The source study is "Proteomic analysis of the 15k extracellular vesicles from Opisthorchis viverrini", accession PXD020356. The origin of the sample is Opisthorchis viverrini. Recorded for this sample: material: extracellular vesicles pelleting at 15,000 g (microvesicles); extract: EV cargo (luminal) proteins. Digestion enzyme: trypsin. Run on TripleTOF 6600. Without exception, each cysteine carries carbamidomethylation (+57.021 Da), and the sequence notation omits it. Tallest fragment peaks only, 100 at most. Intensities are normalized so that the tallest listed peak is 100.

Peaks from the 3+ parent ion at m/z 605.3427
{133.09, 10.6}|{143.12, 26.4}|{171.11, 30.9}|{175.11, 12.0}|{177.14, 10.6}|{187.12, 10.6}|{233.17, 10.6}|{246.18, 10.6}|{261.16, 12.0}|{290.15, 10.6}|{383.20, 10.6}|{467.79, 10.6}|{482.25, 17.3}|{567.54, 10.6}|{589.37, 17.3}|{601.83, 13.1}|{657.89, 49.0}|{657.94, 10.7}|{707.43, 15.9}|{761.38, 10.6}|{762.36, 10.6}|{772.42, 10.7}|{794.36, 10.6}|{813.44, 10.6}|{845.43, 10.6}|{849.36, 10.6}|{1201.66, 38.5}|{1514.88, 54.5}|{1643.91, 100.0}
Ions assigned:
246.18 → y2
383.20 → b4-H2O
482.25 → b5-H2O
657.89 → y13²⁺
707.43 → y14²⁺
1201.66 → y12
1514.88 → y15
1643.91 → y16
Best match: AVETVLGASIEKVEAAVK
Assignment confidence: 90%
PTMs: none | Explained intensity: 52% | Organism: Opisthorchis viverrini | Measured neutral mass: 1813.006 Da